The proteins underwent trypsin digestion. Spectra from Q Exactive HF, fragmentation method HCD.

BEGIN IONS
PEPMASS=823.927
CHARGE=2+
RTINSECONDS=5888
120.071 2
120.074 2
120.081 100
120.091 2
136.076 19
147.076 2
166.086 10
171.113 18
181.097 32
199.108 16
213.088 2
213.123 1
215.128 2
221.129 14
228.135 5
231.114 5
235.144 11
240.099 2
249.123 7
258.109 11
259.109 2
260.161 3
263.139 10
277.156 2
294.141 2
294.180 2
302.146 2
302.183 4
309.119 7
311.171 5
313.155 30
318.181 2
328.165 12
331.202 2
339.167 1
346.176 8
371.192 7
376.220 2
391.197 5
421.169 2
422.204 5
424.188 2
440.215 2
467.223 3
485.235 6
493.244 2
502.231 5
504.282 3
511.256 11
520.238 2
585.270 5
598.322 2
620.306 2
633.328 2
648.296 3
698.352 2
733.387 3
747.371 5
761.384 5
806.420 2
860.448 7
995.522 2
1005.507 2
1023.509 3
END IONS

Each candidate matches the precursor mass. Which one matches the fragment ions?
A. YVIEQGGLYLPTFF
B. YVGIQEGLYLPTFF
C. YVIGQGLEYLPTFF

Option A, YVIEQGGLYLPTFF.

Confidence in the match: 0.99
Peak annotations: 166.09: y1, 313.16: y2, 511.26: y4, 263.14: b2, 376.22: b3, 633.33: b5, 747.37: b7, 860.45: b8, 1023.51: b9, 493.24: y4-H2O, 1005.51: b9-H2O, 235.14: a2, 995.52: a9, 171.11: internal GL, 181.10: internal PT-H2O, 199.11: internal PT, 221.13: internal TF-CO, 228.14: internal GGL, 231.11: internal TF-H2O, 240.10: internal EQ-H2O, 249.12: internal TF, 258.11: internal EQ, 277.16: internal LY, 328.17: internal PTF-H2O, 346.18: internal PTF, 371.19: internal IEQ, 391.20: internal GGLY, 120.08: imm. F, 136.08: imm. Y